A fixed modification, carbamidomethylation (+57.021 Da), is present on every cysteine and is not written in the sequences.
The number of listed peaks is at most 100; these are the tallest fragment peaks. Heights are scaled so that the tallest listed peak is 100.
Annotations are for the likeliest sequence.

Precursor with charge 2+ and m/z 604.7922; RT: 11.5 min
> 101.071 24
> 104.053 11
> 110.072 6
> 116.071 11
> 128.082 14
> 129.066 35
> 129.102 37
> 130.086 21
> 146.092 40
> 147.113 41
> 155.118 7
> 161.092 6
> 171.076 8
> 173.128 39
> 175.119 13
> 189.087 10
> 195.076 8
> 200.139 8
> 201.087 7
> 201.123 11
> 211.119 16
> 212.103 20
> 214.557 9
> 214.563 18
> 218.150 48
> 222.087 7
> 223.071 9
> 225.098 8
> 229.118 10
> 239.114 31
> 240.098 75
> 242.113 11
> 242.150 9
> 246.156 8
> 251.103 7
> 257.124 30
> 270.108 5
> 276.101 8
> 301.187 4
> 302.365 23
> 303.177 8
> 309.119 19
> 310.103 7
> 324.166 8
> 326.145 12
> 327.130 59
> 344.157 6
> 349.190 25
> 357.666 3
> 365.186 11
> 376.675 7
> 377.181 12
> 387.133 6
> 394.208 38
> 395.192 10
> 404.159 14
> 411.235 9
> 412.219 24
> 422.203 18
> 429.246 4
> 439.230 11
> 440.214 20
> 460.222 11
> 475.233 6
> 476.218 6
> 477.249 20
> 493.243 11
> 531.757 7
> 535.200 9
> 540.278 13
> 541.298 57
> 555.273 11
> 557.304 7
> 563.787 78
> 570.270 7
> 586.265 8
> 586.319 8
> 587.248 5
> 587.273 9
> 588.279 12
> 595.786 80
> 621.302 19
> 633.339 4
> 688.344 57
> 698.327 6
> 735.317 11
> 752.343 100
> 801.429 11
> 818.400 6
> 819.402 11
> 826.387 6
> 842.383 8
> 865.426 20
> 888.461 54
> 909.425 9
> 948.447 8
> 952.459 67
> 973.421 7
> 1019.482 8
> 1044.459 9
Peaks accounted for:
101.071: a1
104.053: imm(M)
129.102: y1-H2O
130.086: y1-NH3
147.113: y1
200.139: y2-H2O
201.123: y2-NH3
218.150: y2
239.114: b2-H2O
240.098: b2-NH3
257.124: b2
276.101: int(M[+15.9949]Q)
326.145: b3-H2O
327.130: b3-NH3
344.157: b3
349.190: y3
376.675: y6^2+
404.159: int(M[+15.9949]QQ)
439.230: b4-H2O
440.214: b4-NH3
460.222: y4-NH3
476.218: int(QSIM[+15.9949])
477.249: y4
531.757: y9-H2O^2+
535.200: int(M[+15.9949]QQM)
540.278: b5-CH4SO
586.265: b5-H2O
587.248: b5-NH3
588.279: y5-NH3
595.786: precursor-H2O^2+
688.344: y6-CH4SO
735.317: y6-NH3
752.343: y6
801.429: y7-CH4SO
842.383: b7-H2O
865.426: y7
888.461: y8-CH4SO
952.459: y8
973.421: b8-H2O
1044.459: b9-H2O
Likeliest peptide: QQSIM[+15.9949]QQMAK
Certainty: 60%
Runners-up: QQSIMQQM[+15.9949]AK (confidence 35%)
Localization is not certain.

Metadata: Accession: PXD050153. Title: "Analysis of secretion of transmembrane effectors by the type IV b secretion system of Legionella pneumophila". Source species: Legionella pneumophila. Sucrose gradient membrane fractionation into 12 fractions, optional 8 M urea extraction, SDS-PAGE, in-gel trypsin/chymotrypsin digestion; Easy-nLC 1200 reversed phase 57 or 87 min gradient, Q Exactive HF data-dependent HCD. Digestion was done with trypsin. Ion dissociation was performed by HCD.